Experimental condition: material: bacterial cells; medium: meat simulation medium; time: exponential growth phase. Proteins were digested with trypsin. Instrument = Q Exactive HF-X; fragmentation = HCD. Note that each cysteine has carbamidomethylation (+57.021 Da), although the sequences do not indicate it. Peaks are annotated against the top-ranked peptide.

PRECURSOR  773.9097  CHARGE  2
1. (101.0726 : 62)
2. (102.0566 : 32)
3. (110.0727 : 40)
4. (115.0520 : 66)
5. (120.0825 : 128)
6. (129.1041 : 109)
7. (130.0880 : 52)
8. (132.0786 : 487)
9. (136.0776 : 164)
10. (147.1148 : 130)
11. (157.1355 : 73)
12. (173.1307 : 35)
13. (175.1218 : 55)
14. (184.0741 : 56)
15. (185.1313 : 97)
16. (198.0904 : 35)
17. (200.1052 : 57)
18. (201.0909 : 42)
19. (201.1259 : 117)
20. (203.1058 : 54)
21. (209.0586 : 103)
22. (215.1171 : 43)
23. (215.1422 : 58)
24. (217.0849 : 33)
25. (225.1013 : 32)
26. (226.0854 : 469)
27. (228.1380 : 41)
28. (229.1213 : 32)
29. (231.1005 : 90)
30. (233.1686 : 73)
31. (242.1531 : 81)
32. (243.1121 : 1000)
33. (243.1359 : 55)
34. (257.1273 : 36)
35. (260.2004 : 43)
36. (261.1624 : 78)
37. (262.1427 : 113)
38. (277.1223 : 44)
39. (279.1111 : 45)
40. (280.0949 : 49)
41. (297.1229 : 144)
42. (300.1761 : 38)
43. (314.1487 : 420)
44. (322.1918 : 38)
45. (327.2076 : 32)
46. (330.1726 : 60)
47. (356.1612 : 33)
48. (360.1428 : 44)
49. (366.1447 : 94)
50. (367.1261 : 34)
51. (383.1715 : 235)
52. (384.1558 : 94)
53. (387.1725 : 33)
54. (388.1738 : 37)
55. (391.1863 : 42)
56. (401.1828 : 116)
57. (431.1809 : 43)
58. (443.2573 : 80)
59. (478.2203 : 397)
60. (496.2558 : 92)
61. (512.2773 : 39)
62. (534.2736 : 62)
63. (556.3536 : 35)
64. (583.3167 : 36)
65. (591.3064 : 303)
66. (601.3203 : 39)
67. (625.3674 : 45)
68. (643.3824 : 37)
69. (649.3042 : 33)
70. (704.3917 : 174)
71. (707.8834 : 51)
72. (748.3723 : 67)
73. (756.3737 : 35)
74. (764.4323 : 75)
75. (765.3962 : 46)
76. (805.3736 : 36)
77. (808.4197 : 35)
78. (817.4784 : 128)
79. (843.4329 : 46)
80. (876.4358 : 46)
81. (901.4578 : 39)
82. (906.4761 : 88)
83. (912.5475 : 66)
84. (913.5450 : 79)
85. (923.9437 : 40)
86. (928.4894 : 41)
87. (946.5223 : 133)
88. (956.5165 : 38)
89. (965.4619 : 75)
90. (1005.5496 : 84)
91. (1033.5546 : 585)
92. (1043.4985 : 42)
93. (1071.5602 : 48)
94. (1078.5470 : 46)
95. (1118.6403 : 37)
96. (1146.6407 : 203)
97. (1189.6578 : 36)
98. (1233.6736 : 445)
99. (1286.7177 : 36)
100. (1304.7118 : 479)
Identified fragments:
- y1, 147.1148
- y2, 262.1427
- y3, 391.1863
- y4, 478.2203
- y5, 591.3064
- y6, 704.3917
- y7, 817.4784
- y8, 946.5223
- y9, 1033.5546
- y10, 1146.6407
- y11, 1233.6736
- y12, 1304.7118
- b2, 243.1121
- b3, 314.1487
- b4, 401.1828
- b8, 843.4329
- b9, 956.5165
- y1-H2O, 129.1041
- y1-NH3, 130.0880
- y13-H2O++, 707.8834
- b2-H2O, 225.1013
- b2-NH3, 226.0854
- b3-NH3, 297.1229
- b4-H2O, 383.1715
- b4-NH3, 384.1558
- b5-H2O, 496.2558
- a2, 215.1171
- parent-NH3++, 765.3962
- internal SI-CO, 173.1307
- internal QA, 200.1052
- internal SI, 201.1259
- internal EL-CO, 215.1422
- internal SE, 217.0849
- internal EL, 243.1359
- internal ISE, 330.1726
- internal ISEL, 443.2573
- Q immonium, 101.0726
- E immonium, 102.0566
Matches:
* NQASISELIISEDK: 0.99
Theoretical neutral mass: 1545.7886 Da; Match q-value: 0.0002; Protein match: RNA methyltransferase (RAK27_06995, A0AAW9JPL6); Protein positions: 44-57; Taxon: Carnobacterium maltaromaticum